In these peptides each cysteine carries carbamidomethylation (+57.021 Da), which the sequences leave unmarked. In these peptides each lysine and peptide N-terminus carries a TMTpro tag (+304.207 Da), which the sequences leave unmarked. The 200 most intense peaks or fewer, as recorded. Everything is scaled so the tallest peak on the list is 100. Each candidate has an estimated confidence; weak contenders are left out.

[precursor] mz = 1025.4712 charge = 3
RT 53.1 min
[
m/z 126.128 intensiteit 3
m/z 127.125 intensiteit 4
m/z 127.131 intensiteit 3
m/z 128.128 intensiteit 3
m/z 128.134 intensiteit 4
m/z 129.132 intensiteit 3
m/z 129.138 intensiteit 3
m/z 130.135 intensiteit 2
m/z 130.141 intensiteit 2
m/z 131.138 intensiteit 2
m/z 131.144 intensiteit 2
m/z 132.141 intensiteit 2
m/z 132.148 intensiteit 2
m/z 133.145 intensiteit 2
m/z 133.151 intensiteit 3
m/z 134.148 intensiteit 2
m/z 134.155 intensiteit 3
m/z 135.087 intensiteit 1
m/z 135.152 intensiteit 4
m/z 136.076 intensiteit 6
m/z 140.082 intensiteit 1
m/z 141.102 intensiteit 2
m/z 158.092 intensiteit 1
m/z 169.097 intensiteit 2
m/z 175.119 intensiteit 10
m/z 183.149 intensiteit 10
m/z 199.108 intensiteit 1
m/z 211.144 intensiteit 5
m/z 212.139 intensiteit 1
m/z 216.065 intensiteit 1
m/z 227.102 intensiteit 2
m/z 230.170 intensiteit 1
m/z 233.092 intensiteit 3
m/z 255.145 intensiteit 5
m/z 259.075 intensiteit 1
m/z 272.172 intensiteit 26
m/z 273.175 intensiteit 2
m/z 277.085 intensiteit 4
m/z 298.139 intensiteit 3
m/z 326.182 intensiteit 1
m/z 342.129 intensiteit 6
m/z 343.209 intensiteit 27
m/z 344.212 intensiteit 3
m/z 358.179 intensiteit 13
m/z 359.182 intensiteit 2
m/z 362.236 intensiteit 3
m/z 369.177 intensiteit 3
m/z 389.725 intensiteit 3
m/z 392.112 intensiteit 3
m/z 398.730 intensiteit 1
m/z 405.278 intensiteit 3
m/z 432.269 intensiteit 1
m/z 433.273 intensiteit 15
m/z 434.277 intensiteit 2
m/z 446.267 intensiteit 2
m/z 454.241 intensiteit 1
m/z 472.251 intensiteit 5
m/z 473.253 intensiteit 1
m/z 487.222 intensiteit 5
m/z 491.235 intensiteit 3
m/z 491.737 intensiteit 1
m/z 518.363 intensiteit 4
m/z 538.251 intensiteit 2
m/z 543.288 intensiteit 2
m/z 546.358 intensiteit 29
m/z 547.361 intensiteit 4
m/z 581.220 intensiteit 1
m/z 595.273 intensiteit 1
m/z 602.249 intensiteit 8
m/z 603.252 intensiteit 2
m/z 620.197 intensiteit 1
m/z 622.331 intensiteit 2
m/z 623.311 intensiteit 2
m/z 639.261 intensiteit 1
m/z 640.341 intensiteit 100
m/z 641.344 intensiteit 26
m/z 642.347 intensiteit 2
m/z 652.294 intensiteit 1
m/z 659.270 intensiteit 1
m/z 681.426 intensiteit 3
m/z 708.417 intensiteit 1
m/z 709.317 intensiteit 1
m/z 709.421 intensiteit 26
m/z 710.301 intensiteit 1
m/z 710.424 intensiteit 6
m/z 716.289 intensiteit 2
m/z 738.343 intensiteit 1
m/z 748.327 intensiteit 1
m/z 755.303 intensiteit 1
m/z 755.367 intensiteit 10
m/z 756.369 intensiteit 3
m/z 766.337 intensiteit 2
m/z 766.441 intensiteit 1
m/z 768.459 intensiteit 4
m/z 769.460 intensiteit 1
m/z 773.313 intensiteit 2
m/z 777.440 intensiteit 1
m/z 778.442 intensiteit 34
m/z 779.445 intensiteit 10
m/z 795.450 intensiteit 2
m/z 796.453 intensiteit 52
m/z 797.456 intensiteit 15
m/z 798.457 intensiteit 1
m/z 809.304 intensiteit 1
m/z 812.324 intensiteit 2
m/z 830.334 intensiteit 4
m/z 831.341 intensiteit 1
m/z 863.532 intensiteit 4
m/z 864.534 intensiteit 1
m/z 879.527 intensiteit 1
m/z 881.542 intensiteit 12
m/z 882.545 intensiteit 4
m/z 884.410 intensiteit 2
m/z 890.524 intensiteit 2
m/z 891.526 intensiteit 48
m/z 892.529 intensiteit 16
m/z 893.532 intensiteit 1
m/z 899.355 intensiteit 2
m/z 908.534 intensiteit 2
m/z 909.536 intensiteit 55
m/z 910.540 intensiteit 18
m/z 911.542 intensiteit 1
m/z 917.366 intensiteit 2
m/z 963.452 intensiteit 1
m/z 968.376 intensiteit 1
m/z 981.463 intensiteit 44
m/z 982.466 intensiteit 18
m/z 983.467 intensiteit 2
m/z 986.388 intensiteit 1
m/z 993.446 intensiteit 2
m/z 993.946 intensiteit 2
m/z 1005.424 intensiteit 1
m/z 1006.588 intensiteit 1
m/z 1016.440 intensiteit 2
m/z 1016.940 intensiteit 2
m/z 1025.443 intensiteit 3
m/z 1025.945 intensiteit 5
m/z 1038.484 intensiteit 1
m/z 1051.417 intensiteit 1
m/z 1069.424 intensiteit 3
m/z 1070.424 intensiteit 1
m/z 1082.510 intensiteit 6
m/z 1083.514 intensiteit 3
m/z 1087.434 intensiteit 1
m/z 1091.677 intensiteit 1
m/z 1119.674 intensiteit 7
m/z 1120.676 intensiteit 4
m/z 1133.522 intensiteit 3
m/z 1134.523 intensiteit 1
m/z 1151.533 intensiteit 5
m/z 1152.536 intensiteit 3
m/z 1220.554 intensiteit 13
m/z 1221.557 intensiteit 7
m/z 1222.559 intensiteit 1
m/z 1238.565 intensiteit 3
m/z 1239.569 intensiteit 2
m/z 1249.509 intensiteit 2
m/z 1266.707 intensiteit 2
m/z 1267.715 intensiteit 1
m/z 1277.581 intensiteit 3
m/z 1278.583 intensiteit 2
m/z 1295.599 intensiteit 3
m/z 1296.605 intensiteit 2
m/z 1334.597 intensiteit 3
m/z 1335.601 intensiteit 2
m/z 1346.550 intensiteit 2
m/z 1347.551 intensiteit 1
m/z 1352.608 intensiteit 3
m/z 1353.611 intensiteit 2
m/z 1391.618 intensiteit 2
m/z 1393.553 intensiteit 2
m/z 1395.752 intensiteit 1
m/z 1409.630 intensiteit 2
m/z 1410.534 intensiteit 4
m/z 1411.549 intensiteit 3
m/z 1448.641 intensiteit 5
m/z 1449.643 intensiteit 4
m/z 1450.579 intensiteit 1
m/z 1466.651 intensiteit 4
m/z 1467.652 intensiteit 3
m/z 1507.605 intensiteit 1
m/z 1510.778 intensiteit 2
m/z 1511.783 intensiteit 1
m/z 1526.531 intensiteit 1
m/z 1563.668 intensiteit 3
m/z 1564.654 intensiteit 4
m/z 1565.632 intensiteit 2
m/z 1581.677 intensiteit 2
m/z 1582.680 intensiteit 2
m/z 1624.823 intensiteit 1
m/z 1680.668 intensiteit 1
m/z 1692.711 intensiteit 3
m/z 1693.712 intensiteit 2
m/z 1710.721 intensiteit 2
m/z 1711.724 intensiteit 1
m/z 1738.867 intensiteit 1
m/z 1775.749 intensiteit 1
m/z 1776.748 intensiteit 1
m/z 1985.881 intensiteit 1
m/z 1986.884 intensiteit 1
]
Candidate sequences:
* GAIYSIPIM[+15.9949]EDGGGGSS[+79.9663]TPEDPAEAPR (prob. 0.90)
Chemical formula: C121[13C]7H202N31[15N]2O50PS; Monoisotopic mass: 3073.3912 Da; Precursor mass error: +0.2 ppm; Cleavages seen: 26 of 26; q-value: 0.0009; Protein: Brevican core protein (BCAN, Q96GW7); Residues: 403-429; Organism: Homo sapiens; Observed mass: 3073.392 Da; Residues whose order the peaks leave open: none
What each peak is:
- 640.341: y6
- 909.536: b6
- 796.453: b5
- 891.526: b6-H2O
- 981.463: y9
- 778.442: b5-H2O
- 546.358: b3
- 343.209: y3
- 709.421: b4
- 641.344: y6 iso1
- 272.172: y2
- 910.540: b6 iso1
- 982.466: y9 iso1
- 892.529: b6-H2O iso1
- 433.273: b2
- 797.456: b5 iso1
- 358.179: int. PIM[+15.9949]
- 881.542: a6
- 779.445: b5-H2O iso1
- 755.367: y7
- 175.119: y1
- 183.149: int. IP-CO
- 602.249: int. PIM[+15.9949]ED
- 1119.674: b8
- 342.129: int. PED
- 710.424: b4 iso1
- 1082.510: y10
- 136.076: Imm-Y
- 472.251: y4
- 211.144: int. IP
- 255.145: y2-NH3
- 487.222: int. PIM[+15.9949]E
- 1151.533: y11-H3PO4
- 1466.651: y16-H3PO4
- 135.152: tag reporter
- 547.361: b3 iso1
- 882.545: a6 iso1
- 127.125: tag reporter
- 518.363: a3
- 1120.676: b8 iso1
- 768.459: a5
- 277.085: int. M[+15.9949]E
- 128.134: tag reporter
- 392.112: int. M[+15.9949]ED
- 1467.652: y16-H3PO4 iso1
- 128.128: tag reporter
- 362.236: b1
- 1238.565: y12-H3PO4
- 134.155: tag reporter
- 129.138: tag reporter
- 369.177: int. PAEA
- 298.139: int. PAE
- 681.426: a4
- 756.369: y7 iso1
- 344.212: y3 iso1
- 126.128: tag reporter
- 127.131: tag reporter
- 1083.514: y10 iso1
- 1352.608: y14-H3PO4
- 133.151: tag reporter
- 491.235: y9^2+
- 1152.536: y11-H3PO4 iso1
- 405.278: a2
- 129.132: tag reporter
- 133.145: tag reporter
- 132.141: tag reporter
- 622.331: y6-H2O
- 273.175: y2 iso1
- 134.148: tag reporter
- 132.148: tag reporter
- 543.288: y5
- 141.102: int. PA-CO
- 1409.630: y15-H3PO4
- 884.410: y8
- 603.252: int. PIM[+15.9949]ED iso1
- 1239.569: y12-H3PO4 iso1
- 130.135: tag reporter
- 1581.677: y17-H3PO4
- 227.102: int. PE
- 434.277: b2 iso1
- 1510.778: b11
- 1393.553: y13
- 983.467: y9 iso2
- 169.097: int. PA
- 130.141: tag reporter
- 1353.611: y14-H3PO4 iso1
- 1710.721: y18-H3PO4
- 1582.680: y17-H3PO4 iso1
- 642.347: y6 iso2
- 1249.509: y11
- 1266.707: b9
- 131.144: tag reporter
- 359.182: int. PIM[+15.9949] iso1
- 131.138: tag reporter
- 623.311: y6-NH3
- 911.542: b6 iso2
- 158.092: y1-NH3
- 659.270: int. PIM[+15.9949]EDG
- 326.182: y3-NH3
- 639.261: int. PEDPAE
- 259.075: int. M[+15.9949]E-H2O
- 1395.752: b10
- 1711.724: y18-H3PO4 iso1
- 1006.588: b7
- 1511.783: b11 iso1
- 1450.579: y14
- 738.343: y7-NH3
- 199.108: int. TP
- 454.241: y4-H2O
- 893.532: b6-H2O iso2
- 491.737: y9^2+ iso1
- 798.457: b5 iso2
- 1267.715: b9 iso1
- 769.460: a5 iso1
- 1738.867: b15
- 1507.605: y15
- 473.253: y4 iso1
- 1624.823: b13
- 963.452: y9-H2O
- 1091.677: a8

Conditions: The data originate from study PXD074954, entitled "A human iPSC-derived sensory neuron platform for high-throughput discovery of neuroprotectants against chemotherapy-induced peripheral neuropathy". Source organism: Homo sapiens. Sample details: run type: fraction series; extract: Fe-NTA phosphopeptide enrichment; fraction: 16. The sample was digested using trypsin. Fragmentation by HCD; spectra measured on Orbitrap Ascend.